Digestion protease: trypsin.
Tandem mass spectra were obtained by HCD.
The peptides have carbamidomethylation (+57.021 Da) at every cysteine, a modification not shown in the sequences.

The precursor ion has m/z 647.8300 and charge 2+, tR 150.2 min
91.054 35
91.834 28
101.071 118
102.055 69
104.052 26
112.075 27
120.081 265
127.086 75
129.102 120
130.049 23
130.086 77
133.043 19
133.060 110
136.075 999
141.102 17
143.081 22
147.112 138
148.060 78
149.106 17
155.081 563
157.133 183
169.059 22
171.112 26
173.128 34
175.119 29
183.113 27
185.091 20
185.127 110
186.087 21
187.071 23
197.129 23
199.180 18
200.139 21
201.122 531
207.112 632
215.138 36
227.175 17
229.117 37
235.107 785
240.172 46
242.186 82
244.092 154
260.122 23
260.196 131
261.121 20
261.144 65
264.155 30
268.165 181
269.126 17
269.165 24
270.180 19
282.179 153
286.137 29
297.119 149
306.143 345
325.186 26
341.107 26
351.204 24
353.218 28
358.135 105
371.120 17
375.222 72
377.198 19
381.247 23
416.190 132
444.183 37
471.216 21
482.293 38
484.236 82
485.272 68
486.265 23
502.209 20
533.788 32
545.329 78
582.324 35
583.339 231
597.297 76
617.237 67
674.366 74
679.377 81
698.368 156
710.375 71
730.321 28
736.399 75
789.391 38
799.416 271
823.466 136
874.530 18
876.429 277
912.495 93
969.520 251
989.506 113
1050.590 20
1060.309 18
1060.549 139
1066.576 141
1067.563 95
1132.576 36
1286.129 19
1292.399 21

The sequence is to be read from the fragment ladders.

The 2+ precursor ion, m/z 647.8300, has neutral mass 1293.645 Da.

y ladder as read from the C-terminus, with water plus a proton (19.018) as the base:
y1 147.112: +128.094 = K
y2 260.196: +113.084 = L/I
y3 375.222: +115.026 = D
y5 545.329: +170.107 = maybe A + V, or G + L/I; order not shown
y6 674.366: +129.037 = perhaps E
y7 789.391: +115.025 = D
y8 876.429: +87.038 = S
y9 989.506: +113.077 = L/I
y10 1060.549: +71.043 = A
From the end of the y ladder to the whole peptide (MH+): 234.10 = maybe A + Y, or F + S, or H + P; order not shown

b ladder (N-terminus first), start = proton (1.007):
b2 235.107: +234.100 = maybe A + Y, or F + S, or H + P; order not shown
b3 306.143: +71.036 = A

So far the sequence reads <gap 234.100>ALSD<gap 129.037><gap 170.107>DLK, with masses in place of the unread parts. Mass does not tell L from I, so L stands for either.

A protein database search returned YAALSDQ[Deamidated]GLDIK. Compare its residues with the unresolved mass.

234.100: YA, 234.100 by calculation
129.037: Q[Deamidated], 129.043 by calculation
170.107: GL, 170.106 by calculation
Peptide mass: 1293.645 Da (calculated).

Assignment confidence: confident, 99%
Interpreted peaks:
ion	m/z
imm(Y)	136.075
b_2	235.107
a_2	207.112
b_3	306.143
y_8	876.429
y_10	1060.549
y_1	147.112
y_2	260.196
y_1-H2O	129.102
y_9	989.506
y_2-H2O	242.186
y_5	545.329
y_1-NH3	130.086
y_6	674.366
y_3	375.222
y_7	789.391
internal GLD	286.137